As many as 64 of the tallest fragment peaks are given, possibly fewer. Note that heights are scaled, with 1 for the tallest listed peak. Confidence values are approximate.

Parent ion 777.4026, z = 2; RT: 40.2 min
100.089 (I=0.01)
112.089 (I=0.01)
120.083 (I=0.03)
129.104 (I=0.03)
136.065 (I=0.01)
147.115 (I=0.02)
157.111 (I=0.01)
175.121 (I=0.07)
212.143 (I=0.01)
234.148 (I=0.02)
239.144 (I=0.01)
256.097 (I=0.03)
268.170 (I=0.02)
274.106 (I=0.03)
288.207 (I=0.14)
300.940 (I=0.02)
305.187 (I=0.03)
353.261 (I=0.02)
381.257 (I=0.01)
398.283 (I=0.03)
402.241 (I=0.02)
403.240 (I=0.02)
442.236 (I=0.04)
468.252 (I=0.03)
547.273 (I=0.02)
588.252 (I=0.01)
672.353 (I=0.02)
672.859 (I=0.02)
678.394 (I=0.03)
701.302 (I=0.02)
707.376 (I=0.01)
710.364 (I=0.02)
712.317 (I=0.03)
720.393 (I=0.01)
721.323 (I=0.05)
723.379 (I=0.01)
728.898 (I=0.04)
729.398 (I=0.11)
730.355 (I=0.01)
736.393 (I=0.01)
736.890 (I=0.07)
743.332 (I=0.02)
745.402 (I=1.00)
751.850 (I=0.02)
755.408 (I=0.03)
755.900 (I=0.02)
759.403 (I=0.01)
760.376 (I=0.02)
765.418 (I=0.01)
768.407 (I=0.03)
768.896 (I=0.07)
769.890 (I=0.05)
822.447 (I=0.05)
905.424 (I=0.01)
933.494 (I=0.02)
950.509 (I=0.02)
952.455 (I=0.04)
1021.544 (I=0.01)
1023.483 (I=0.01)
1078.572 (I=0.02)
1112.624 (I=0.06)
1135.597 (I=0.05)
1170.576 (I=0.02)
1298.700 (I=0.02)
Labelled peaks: 175.121 (y1); 547.273 (b4); 905.424 (b8); 120.083 (Imm-F)
Rank 1: RFNEATGETLLM(ox)R, probability 90%
PTMs: oxidation on M12; Elemental formula: C65H108N20O22S; Monoisotopic mass: 1552.7668 Da; Mass error: +15.4 ppm; Backbone bonds with an ion: 3 of 12; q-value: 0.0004; Source protein: Aspartyl/glutamyl-tRNA(Asn/Gln) amidotransferase subunit B (gatB, A0A1D2LXJ6); Location: 248-260; Taxon: Brochothrix thermosphacta; Measured neutral mass: 1552.791 Da; Order not shown by the fragments: R1-E4, A5-E8, T9-M12

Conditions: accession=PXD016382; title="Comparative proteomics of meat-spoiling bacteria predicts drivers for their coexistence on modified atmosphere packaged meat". Sample conditions: material: bacterial cells; medium: meat simulation medium; time: exponential growth phase. Cleavage enzyme: trypsin. Fragment spectra were generated by HCD and measured on Q Exactive HF-X.